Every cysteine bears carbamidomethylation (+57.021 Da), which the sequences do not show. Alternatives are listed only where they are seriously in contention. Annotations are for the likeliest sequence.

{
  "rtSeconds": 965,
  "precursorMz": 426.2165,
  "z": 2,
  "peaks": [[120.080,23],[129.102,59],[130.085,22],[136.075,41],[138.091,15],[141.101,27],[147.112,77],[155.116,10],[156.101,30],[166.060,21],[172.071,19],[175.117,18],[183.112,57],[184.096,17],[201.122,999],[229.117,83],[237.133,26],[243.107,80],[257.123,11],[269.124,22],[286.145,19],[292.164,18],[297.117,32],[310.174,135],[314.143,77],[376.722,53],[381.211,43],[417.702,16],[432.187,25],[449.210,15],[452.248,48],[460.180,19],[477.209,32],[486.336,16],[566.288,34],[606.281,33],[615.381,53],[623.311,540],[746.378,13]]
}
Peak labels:
129.10: y1-H2O
130.09: y1-NH3
136.08: Imm-Y
147.11: y1
172.07: int. GN
201.12: a2
229.12: b2
243.11: int. GNA
257.12: int. NAA
292.16: y2-H2O
310.17: y2
314.14: int. GNAA
381.21: y3
417.70: prec-NH3++
452.25: y4
566.29: y5
606.28: y6-NH3
623.31: y6
Likeliest peptide: DLGNAAYK
Match confidence: 0.99
Monoisotopic mass: 850.4185 Da | Precursor mass error: -0.0 ppm | Matched intensity: 81% | Bonds covered: 6 of 7 | Source protein: Stress-induced-phosphoprotein 1 (sti-1, O16259) | Organism: Caenorhabditis elegans

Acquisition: This one is from Caenorhabditis elegans. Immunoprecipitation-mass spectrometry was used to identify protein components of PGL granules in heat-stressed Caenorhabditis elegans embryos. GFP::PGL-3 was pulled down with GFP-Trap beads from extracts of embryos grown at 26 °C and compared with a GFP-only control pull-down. Experimental condition: material: embryos; treatment: heat stress (26 °C); extract: GFP-Trap immunoprecipitation. Protease for the digest: trypsin. The peptide ions were fragmented by HCD; the mass spectrometer was Orbitrap Exploris 480.